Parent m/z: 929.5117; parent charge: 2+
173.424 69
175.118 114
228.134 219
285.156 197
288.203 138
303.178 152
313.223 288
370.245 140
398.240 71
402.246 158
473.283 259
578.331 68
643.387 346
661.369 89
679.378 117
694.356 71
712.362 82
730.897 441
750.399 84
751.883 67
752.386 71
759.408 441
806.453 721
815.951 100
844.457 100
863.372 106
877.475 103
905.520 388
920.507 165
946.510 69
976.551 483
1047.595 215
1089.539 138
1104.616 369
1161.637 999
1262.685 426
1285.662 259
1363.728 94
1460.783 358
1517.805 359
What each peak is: {"y1": 175.118, "y2": 303.178, "y3": 402.246, "y4": 473.283, "y6": 643.387, "y7": 806.453, "y8": 905.520, "y9": 976.551, "y10": 1047.595, "y11": 1104.616, "y12": 1161.637, "y13": 1262.685, "y14": 1363.728, "y15": 1460.783, "y15++": 730.897, "y16": 1517.805, "y16++": 759.408, "y17++": 815.951, "y18++": 844.457, "b3": 228.134, "b5": 398.240, "y16-H2O++": 750.399, "b7-H2O": 578.331, "b8-H2O": 679.378, "a5": 370.245, "parent-H2O++": 920.507, "internal-GGIG": 285.156}
Top hit: IGGIGPTTGGAAVYGLAVQR (99%)
Elemental formula: C82H136N24O25
Calculated mass: 1857.0108 Da
Error: -1.1 ppm
Share of listed intensity explained: 83%
Bonds covered: 17 of 19
Protein: ABC transporter substrate-binding protein (ABID13_001544, A0A3E2VFW0)
Observed mass: 1857.009 Da

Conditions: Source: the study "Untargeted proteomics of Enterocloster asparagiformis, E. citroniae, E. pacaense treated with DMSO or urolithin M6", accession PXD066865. Recorded for this sample: material: cell lysate; treatment: vehicle (DMSO); time: 4 h. Peptides were generated by digestion with trypsin. Spectra were acquired on Orbitrap Fusion.